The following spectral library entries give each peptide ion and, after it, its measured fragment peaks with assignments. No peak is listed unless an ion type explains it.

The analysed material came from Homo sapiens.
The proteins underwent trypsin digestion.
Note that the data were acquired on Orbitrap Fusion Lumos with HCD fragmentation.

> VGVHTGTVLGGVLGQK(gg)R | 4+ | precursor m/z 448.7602
> 978.536 23 "b11"
> 928.539 13 "y8"
> 871.503 5 "y7"
> 751.411 25 "b8"
> 733.397 20 "b8-H2O"
> 715.420 56 "y5"
> 652.342 22 "b7"
> 634.332 21 "b7-H2O"
> 602.338 100 "y4"
> 585.308 7 "y4-NH3"
> 545.317 24 "y3"
> 464.778 4 "y8²⁺"
> 436.257 6 "y7²⁺"
> 417.258 12 "y2"
> 407.749 6 "y6²⁺"
> 400.226 9 "y2-NH3"
> 393.227 6 "b4"
> 358.214 19 "y5²⁺"
> 327.204 4 "int. VLGG"
> 214.119 15 "int. GGV"
> 175.119 13 "y1"
> 171.113 7 "int. LG"
Confidence: 99%

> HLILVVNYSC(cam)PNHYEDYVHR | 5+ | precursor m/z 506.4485
> 1118.508 20 "y8"
> 981.446 40 "y7"
> 918.875 12 "y14-NH3²⁺"
> 870.360 14 "y13²⁺"
> 818.381 28 "y6"
> 789.500 10 "b7"
> 788.833 67 "y12²⁺"
> 745.320 38 "y11²⁺"
> 736.806 36 "y11-NH3²⁺"
> 689.341 21 "y5"
> 675.452 11 "b6"
> 665.302 86 "y10²⁺"
> 657.290 15 "y10-NH3²⁺ 13C"
> 656.792 14 "y10-NH3²⁺"
> 576.387 97 "b5"
> 574.311 38 "y4"
> 559.756 27 "y8²⁺"
> 548.392 21 "a5"
> 497.212 13 "y11³⁺"
> 477.320 100 "b4"
> 443.870 9 "y10³⁺"
> 364.235 45 "b3"
> 346.223 22 "b3-H2O"
> 312.179 20 "y2"
> 278.112 20 "int. NY"
> 251.151 47 "b2"
> 250.118 48 "int. NY-CO"
> 237.134 17 "int. VH"
> 223.155 21 "a2"
> 214.118 13 "int. VN"
> 212.103 9 "int. PN"
> 175.119 24 "y1"
Confidence: 99%